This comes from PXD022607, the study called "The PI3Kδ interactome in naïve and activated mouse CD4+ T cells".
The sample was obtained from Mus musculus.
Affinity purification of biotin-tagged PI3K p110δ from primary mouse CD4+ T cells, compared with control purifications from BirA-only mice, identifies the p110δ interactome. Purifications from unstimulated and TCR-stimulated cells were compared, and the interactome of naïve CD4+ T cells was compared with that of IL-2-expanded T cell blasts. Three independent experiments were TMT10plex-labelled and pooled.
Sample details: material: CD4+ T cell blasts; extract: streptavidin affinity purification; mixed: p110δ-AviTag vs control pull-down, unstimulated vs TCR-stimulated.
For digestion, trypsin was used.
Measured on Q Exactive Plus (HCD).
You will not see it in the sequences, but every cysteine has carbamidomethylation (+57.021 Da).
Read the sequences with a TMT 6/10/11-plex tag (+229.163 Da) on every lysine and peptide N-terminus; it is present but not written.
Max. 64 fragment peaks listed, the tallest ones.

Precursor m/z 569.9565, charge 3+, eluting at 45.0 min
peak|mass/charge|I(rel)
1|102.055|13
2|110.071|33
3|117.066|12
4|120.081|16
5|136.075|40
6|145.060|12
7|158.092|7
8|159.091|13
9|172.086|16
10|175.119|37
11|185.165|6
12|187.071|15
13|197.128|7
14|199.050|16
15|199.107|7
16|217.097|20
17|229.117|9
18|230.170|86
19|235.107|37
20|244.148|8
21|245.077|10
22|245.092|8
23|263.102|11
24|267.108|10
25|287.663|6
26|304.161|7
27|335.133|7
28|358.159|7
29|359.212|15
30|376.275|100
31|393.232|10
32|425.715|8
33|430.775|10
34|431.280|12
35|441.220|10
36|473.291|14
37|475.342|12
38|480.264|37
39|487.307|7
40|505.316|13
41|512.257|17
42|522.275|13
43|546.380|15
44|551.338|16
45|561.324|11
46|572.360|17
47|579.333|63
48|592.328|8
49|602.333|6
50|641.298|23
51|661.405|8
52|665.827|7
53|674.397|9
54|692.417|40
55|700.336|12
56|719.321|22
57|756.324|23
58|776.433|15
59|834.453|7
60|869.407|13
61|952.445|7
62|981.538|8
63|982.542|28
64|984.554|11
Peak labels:
175.119,y1 +R
304.161,y2 +E
441.220,y3 +H
512.257,y4 +A
641.298,y5 +E
756.324,y6 +D
869.407,y7 +L
393.232,b1 +Y
480.264,b2 +S
579.333,b3 +V
692.417,b4 +I
158.092,y1-NH3
952.445,y8-CH4SO
561.324,b3-H2O
551.338,a3
358.159,LDE internal
102.055,E immonium
110.071,H immonium
136.075,Y immonium
230.170,whole tag
Suggested sequence: YSVIM[+15.9949]LDEAHER
How sure: almost certain, 99%
Elemental formula: C71[13C]4H119N18[15N]O24S | Calculated mass: 1706.8501 Da | Precursor mass error: -1.4 ppm | Bond coverage: 11 of 11 | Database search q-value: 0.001 | Residues whose order the peaks leave open: none